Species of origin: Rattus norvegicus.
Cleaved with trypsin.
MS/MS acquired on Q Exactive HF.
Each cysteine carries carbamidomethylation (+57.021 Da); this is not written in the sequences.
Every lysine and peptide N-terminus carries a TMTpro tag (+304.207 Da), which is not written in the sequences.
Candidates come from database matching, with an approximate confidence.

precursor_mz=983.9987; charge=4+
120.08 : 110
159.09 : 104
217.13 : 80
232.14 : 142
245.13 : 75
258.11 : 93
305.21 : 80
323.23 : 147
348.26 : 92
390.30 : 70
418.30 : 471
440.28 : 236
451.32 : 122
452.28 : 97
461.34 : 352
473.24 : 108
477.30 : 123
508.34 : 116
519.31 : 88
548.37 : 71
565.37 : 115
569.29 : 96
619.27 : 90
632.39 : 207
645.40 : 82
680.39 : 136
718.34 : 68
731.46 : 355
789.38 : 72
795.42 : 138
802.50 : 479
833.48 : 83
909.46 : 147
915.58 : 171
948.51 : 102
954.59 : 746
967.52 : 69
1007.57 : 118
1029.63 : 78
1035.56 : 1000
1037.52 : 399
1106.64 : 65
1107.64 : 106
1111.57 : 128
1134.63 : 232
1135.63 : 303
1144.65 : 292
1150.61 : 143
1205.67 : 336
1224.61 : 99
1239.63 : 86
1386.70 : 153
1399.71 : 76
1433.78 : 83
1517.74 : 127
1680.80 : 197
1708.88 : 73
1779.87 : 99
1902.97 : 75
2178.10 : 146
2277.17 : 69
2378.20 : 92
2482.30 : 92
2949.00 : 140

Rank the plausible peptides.
1. VDIVAINDPFIDLNYM[Oxidation]VYMFQYDSTHGK [0.99]

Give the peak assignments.
imm F at 120.08, intact tag at 305.21, y1+ at 451.32, DPFI internal at 473.24, y2+ at 508.34, b2+ at 519.31, b3+ at 632.39, y3+ at 645.40, b4+ at 731.46, b5+ at 802.50, y5+ at 833.48, b6+ at 915.58, y6+ at 948.51, b7+ at 1029.63, y7+ at 1111.57, b8+ at 1144.65, y8+ at 1239.63, y9+ at 1386.70, y10+ at 1517.74, y11+ at 1680.80, y12+ at 1779.87

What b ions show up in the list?
b2, b3, b4, b5, b6, b7 and b8.

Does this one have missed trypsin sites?
None present.